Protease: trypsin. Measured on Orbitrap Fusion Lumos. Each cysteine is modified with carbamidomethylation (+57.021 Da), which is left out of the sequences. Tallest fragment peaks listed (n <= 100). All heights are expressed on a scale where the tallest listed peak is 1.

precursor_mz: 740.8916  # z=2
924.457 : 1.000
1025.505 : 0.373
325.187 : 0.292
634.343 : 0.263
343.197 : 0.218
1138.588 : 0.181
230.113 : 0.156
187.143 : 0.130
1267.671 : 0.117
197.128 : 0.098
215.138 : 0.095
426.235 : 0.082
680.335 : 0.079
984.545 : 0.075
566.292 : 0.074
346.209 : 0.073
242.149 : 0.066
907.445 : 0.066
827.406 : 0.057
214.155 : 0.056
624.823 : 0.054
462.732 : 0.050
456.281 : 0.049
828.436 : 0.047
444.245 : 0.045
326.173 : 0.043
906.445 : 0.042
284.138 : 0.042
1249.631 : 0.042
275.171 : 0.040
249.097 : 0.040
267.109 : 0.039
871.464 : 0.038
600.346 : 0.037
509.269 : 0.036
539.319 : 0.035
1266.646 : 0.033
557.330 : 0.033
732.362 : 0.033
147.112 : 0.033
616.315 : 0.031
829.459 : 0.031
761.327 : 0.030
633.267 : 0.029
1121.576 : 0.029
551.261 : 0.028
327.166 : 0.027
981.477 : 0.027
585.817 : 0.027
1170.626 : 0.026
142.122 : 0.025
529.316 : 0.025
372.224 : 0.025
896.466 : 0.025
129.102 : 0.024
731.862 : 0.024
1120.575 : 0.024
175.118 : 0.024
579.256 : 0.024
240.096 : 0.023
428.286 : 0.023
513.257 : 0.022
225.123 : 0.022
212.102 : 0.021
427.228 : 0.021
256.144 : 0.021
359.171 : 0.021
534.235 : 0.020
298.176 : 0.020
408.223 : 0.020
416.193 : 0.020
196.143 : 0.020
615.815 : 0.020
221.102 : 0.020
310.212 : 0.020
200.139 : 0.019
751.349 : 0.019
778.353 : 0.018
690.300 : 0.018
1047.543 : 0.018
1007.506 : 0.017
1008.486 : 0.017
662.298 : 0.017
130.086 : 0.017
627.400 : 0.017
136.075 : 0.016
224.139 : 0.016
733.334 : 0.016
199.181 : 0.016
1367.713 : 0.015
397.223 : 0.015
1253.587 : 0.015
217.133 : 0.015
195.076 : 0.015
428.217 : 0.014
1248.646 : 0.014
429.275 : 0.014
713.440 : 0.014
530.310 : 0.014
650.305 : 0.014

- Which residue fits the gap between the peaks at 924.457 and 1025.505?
  The observed gap, 101.048, agrees with the residue mass of threonine (T), 101.048.

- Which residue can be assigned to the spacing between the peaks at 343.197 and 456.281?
  The step is 113.084; leucine or isoleucine (L/I) has residue mass 113.084 and matches it.

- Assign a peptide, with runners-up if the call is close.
  1) ITQLTPFNGYAGAK, confident, 99%

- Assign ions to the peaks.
  924.457,y9
1025.505,y10
325.187,b3-H2O
343.197,b3
1138.588,y11
230.113,internal-TQ
187.143,a2
197.128,b2-H2O
215.138,b2
680.335,y7
566.292,y6
346.209,y4
242.149,internal-QL
827.406,y8
214.155,internal-QL-CO
624.823,y12-H2O(2+)
462.732,y9(2+)
456.281,b4
444.245,internal-TQLT
326.173,b3-NH3
1249.631,y12-NH3
275.171,y3
509.269,y5
539.319,b5-H2O
1266.646,y12
557.330,b5
147.112,y1
1121.576,y11-H2O M+1
129.102,y1-H2O
1120.575,y11-H2O
579.256,internal-PFNGY
428.286,a4
513.257,y10(2+)
212.102,internal-TQ-H2O
359.171,internal-PFN
416.193,internal-PFNG
200.139,y2-H2O
1008.486,y10-NH3
130.086,y1-NH3
136.075,Imm-Y
1248.646,y12-H2O